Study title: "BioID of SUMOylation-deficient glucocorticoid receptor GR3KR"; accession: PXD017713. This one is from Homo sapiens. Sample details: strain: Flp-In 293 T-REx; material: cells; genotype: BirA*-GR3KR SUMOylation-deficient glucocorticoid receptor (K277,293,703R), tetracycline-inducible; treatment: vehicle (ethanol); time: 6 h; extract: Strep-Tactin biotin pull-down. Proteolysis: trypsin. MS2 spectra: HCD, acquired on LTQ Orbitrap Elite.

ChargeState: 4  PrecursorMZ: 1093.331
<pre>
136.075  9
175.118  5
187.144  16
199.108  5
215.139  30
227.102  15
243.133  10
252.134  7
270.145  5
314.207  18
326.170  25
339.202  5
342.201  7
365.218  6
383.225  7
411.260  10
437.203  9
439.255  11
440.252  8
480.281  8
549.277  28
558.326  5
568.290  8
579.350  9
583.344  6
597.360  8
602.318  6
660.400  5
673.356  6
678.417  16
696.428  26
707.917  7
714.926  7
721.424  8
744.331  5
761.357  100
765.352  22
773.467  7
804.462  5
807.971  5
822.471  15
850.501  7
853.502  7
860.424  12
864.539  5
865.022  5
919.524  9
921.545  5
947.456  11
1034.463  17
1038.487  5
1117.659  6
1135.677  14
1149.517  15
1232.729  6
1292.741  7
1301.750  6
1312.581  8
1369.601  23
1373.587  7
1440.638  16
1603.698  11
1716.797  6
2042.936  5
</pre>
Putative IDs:
#1 TIVPATLPQLTPTLVSLLEVIEPEVLYAGYDSSVPDSTWR (90%)
Calculated monoisotopic mass: 4369.2985 Da; Matched intensity: 72%; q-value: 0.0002; Protein match: Glucocorticoid receptor (NR3C1, P04150); Protein positions: 519-558; Organism: Homo sapiens; Precursor neutral mass: 4369.295 Da
Explained peaks:
<pre>
136.075  9 imm Y
175.118  5 y1
187.144  16 a2
199.108  5 internal-TP
215.139  30 b2
227.102  15 internal-EP
243.133  10 internal-LE
252.134  7 internal-PAT-H2O
270.145  5 internal-PAT
314.207  18 b3
326.170  25 internal-PEV
339.202  5 internal-LPQ
342.201  7 internal-LEV
365.218  6 ?
383.225  7 internal-PATL
411.260  10 b4
437.203  9 ?
439.255  11 internal-VIEP
440.252  8 internal-TLPQ
480.281  8 internal-PATLP
549.277  28 y4
558.326  5 ?
568.290  8 ?
579.350  9 ?
583.344  6 b6
597.360  8 ?
602.318  6 internal-PEVLY
660.400  5 ?
673.356  6 internal-PEVLYA
678.417  16 b7-H2O
696.428  26 b7
707.917  7 ?
714.926  7 ?
721.424  8 ?
744.331  5 y6-NH3
761.357  100 y6
765.352  22 ?
773.467  7 ?
804.462  5 ?
807.971  5 ?
822.471  15 ?
850.501  7 ?
853.502  7 ?
860.424  12 y7
864.539  5 ?
865.022  5 ?
919.524  9 ?
921.545  5 b9
947.456  11 y8
1034.463  17 ?
1038.487  5 ?
1117.659  6 b11-H2O
1135.677  14 b11
1149.517  15 y10
1232.729  6 b12
1292.741  7 ?
1301.750  6 ?
1312.581  8 y11
1369.601  23 y12
1373.587  7 ?
1440.638  16 y13
1603.698  11 y14
1716.797  6 y15
2042.936  5 ?
</pre>